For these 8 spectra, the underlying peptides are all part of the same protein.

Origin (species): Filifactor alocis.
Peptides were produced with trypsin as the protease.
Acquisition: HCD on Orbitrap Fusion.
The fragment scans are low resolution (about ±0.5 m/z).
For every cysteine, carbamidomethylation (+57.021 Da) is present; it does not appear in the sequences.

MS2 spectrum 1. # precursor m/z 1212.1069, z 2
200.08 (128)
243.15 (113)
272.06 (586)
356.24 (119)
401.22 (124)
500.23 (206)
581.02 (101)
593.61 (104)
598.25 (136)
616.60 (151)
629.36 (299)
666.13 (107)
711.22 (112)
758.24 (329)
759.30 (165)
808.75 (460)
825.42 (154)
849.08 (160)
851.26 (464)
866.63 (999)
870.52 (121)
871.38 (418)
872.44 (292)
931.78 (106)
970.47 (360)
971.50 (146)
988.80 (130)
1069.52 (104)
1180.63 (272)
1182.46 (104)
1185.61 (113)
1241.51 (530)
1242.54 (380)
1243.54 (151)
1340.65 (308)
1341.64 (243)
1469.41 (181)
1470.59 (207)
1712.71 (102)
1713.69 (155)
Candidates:
#1 NIQGGQLNEEVGDVVIEEVEPR | secure
Interpreted peaks:
  200.08 a2
  272.06 y2
  356.24 b3
  401.22 y3
  500.23 y4
  598.25 b6
  629.36 y5
  711.22 b7
  758.24 y6
  759.30 y6 iso1
  825.42 b8
  871.38 y7
  872.44 y7 iso1
  970.47 y8
  971.50 y8 iso1
  1069.52 y9
  1182.46 b11
  1241.51 y11
  1242.54 y11 iso1
  1340.65 y12
  1341.64 y12 iso1
  1712.71 y15

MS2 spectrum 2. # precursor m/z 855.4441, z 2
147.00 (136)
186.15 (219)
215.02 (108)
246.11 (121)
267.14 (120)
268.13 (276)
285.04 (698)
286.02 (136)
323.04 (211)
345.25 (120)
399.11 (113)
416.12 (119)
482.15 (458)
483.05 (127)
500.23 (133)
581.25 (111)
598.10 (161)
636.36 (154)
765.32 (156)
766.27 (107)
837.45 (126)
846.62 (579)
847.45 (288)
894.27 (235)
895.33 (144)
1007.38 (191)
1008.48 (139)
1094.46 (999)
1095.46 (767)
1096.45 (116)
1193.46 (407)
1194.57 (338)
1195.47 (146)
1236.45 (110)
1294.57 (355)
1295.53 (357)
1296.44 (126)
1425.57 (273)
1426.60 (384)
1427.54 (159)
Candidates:
#1 QGVMTVSLEEGSFVVK | secure
Interpreted peaks:
  147.00 y1
  186.15 b2
  246.11 y2
  267.14 b3-H2O
  268.13 b3-NH3
  285.04 b3
  345.25 y3
  399.11 b4-NH3
  416.12 b4
  500.23 b5-NH3
  598.10 b6-H2O
  636.36 y6
  765.32 y7
  846.62 prec-H2O 2+
  894.27 y8
  895.33 y8 iso1
  1007.38 y9
  1008.48 y9 iso1
  1094.46 y10
  1095.46 y10 iso1
  1193.46 y11
  1194.57 y11 iso1
  1294.57 y12
  1295.53 y12 iso1
  1425.57 y13

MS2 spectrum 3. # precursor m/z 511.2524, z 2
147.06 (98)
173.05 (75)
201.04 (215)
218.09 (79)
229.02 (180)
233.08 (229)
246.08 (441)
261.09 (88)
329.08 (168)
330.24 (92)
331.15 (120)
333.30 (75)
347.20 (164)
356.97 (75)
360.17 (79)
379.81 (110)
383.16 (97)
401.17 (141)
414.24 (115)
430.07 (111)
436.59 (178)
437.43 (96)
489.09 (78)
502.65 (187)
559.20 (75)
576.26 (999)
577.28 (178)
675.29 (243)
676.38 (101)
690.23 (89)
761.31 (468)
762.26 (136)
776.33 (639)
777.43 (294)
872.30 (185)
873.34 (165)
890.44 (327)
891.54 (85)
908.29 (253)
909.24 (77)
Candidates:
#1 MNTVSENVK | secure
Interpreted peaks:
  147.06 y1
  218.09 a2
  229.02 b2-NH3
  246.08 b2 or y2
  329.08 b3-H2O
  347.20 b3
  360.17 y3
  559.20 y5-NH3
  576.26 y5
  577.28 y5 iso1
  675.29 y6
  676.38 y6 iso1
  776.33 y7 or b7
  890.44 y8
  891.54 y8 iso1

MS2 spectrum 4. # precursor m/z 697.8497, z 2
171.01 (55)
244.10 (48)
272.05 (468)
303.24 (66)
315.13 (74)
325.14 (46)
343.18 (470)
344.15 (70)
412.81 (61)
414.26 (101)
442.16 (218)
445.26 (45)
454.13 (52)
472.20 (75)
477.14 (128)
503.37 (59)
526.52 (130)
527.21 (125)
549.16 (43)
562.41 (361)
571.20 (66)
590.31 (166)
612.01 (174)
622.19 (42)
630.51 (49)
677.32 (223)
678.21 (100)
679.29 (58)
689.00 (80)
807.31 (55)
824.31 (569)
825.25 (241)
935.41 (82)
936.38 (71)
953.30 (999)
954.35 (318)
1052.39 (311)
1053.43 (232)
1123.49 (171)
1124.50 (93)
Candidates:
#1 GDVAVEFSSAERK | secure
Interpreted peaks:
  244.10 a3
  272.05 b3
  303.24 y2
  315.13 a4
  325.14 b4-H2O
  343.18 b4
  412.81 y7 2+
  414.26 a5 or y3-H2O
  442.16 b5
  477.14 y8 2+
  503.37 y4
  526.52 y9 2+
  562.41 y10 2+
  571.20 b6
  590.31 y5
  612.01 y11 2+
  677.32 y6
  678.21 y6 iso1
  689.00 prec-H2O 2+
  807.31 y7-NH3
  824.31 y7
  825.25 y7 iso1
  935.41 y8-H2O or a10
  953.30 y8
  954.35 y8 iso1
  1052.39 y9
  1053.43 y9 iso1
  1123.49 y10
  1124.50 y10 iso1

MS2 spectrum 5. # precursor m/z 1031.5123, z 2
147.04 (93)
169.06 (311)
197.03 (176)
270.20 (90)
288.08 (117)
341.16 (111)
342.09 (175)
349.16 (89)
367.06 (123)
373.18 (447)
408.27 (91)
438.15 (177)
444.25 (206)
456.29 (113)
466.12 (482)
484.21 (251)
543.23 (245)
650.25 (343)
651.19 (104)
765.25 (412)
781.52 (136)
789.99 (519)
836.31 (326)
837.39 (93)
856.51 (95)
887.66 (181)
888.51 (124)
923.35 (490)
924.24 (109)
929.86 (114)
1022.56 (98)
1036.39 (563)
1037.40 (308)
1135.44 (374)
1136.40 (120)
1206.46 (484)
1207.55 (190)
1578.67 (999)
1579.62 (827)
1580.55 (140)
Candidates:
#1 EGTPVPFQAVLSADSADMVK | secure
Interpreted peaks:
  147.04 y1
  169.06 b2-H2O
  288.08 b3
  367.06 b4-H2O
  456.29 a5
  466.12 b5-H2O
  484.21 b5
  650.25 y6
  651.19 y6 iso1
  765.25 y7
  789.99 y15 2+
  836.31 y8
  837.39 y8 iso1
  856.51 b8
  923.35 y9
  924.24 y9 iso1
  1022.56 prec-H2O 2+
  1036.39 y10
  1037.40 y10 iso1
  1135.44 y11
  1136.40 y11 iso1
  1206.46 y12
  1207.55 y12 iso1
  1578.67 y15
  1579.62 y15 iso1

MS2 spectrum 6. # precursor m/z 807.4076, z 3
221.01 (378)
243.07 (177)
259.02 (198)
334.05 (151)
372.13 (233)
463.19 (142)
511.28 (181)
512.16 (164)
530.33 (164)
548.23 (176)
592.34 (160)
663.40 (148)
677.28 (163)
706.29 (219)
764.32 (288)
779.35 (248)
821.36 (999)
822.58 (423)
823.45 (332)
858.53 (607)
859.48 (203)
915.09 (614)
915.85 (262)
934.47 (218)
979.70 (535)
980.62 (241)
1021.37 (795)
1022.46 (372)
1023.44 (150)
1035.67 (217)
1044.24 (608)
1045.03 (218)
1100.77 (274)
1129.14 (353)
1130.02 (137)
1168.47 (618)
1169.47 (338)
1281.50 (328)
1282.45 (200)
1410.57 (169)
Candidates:
#1 YGLEELASFELFSIGTEQMKK | secure
Interpreted peaks:
  221.01 b2
  334.05 b3
  463.19 b4
  511.28 y9 2+
  663.40 y5
  677.28 a6
  706.29 y12 2+
  764.32 y6
  779.35 y13 2+
  821.36 y7
  858.53 y15 2+
  915.09 y16 2+
  934.47 y8
  979.70 y17 2+
  1021.37 y9
  1022.46 y9 iso1
  1044.24 y18 2+
  1100.77 y19 2+
  1129.14 y20 2+
  1168.47 y10
  1169.47 y10 iso1
  1281.50 y11
  1282.45 y11 iso1
  1410.57 y12

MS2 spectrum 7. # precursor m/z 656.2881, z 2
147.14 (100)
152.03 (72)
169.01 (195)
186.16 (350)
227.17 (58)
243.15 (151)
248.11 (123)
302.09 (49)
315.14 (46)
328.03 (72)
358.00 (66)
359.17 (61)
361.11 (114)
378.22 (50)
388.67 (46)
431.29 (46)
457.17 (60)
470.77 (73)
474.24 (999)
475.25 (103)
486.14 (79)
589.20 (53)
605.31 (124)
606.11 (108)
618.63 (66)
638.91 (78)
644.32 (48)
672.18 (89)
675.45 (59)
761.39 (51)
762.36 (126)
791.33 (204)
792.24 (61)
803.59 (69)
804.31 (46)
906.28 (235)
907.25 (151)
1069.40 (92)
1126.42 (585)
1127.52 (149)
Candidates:
#1 GQGYDWMPETK | secure
Interpreted peaks:
  147.14 y1
  169.01 b2-NH3
  186.16 b2
  243.15 b3
  248.11 y2
  378.22 a4
  457.17 y4-NH3
  474.24 y4
  475.25 y4 iso1
  605.31 y5
  791.33 y6
  792.24 y6 iso1
  906.28 y7
  907.25 y7 iso1
  1069.40 y8
  1126.42 y9
  1127.52 y9 iso1

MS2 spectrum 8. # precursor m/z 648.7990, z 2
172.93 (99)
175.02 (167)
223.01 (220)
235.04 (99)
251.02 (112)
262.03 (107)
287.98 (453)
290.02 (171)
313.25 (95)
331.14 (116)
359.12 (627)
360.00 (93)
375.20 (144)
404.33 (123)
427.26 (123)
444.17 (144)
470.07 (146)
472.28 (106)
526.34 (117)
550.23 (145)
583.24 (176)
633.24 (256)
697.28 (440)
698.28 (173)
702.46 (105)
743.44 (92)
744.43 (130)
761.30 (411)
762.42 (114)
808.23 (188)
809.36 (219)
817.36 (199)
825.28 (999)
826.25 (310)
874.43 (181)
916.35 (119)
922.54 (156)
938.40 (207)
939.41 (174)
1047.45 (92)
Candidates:
#1 GDDAIQFM[Oxidation]LDR | secure
Interpreted peaks:
  172.93 b2
  175.02 y1
  287.98 b3
  290.02 y2
  331.14 a4
  359.12 b4
  360.00 b4 iso1
  444.17 a5
  550.23 y4
  583.24 b6-NH3
  697.28 y5
  698.28 y5 iso1
  825.28 y6
  826.25 y6 iso1
  938.40 y7

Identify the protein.
Copper amine oxidase domain protein (HMPREF0389_01546, D6GTV7).

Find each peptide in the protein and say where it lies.
EGTPVPFQAVLSADSADMVK (36-55), QGVMTVSLEEGSFVVK (56-71), GDVAVEFSSAERK (245-257), NIQGGQLNEEVGDVVIEEVEPR (395-416), GDDAIQFMLDR (459-469), YGLEELASFELFSIGTEQMKK (522-542), MNTVSENVK (624-632), GQGYDWMPETK (651-661).

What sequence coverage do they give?
Coverage: 123 of 667 residues, 18%.